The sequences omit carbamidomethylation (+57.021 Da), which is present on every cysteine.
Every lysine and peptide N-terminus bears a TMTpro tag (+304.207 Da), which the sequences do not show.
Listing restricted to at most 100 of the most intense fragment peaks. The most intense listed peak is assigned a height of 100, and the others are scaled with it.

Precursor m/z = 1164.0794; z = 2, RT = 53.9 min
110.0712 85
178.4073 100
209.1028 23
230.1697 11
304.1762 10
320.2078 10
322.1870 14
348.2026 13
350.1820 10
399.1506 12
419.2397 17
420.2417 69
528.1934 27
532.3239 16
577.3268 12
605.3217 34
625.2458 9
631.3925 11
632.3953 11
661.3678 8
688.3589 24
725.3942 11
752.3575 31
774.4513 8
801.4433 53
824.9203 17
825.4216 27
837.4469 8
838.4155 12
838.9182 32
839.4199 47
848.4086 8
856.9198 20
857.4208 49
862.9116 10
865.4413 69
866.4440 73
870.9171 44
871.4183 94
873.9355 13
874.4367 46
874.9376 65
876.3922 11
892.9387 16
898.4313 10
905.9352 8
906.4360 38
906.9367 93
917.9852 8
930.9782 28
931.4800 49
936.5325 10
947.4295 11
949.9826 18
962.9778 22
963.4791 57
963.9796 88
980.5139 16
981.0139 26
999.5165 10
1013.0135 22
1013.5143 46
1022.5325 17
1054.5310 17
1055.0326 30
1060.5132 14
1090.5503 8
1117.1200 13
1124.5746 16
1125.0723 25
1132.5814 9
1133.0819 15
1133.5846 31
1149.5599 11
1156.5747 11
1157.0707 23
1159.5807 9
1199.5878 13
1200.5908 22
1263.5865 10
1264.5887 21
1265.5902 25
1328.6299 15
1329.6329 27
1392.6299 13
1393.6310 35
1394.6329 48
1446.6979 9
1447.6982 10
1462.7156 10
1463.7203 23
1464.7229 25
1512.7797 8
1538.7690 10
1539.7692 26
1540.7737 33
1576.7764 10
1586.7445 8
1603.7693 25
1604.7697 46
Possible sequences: {"DGQM[Oxidation]LPGEDEPLHALVTAN": "likely, 65%"}
Peak assignments:
110.0712,immonium H
866.4440,b(5) iso1
420.2417,b(1)
865.4413,b(5)
801.4433,b(5)-CH4SO
605.3217,b(3)
752.3575,b(4)
688.3589,b(4)-CH4SO
1328.6299,b(10)-CH4SO
1199.5878,b(9)-CH4SO
1392.6299,b(10)
577.3268,a(3)
725.3942,y(7)
1538.7690,b(12)-CH4SO
1462.7156,y(14)
1263.5865,b(9)
848.4086,b(5)-NH3
905.9352,b(14)++
837.4469,a(5)

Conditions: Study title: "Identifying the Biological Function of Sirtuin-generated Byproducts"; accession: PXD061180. The specimen is from Homo sapiens. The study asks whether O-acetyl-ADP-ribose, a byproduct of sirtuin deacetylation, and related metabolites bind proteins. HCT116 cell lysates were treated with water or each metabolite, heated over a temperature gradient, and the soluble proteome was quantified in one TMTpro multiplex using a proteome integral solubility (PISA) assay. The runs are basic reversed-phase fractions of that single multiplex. Sample details: strain: HCT116; material: cell lysate; extract: soluble fraction after 48-58 °C heat gradient; multiplexed treatments: water control, O-acetyl-ADP-ribose, ADP-ribose, nicotinamide, NAD, AMP (1 mM each). Digestion of the proteins employed trypsin. Instrument used: Orbitrap Fusion Lumos. Fragmentation used: HCD.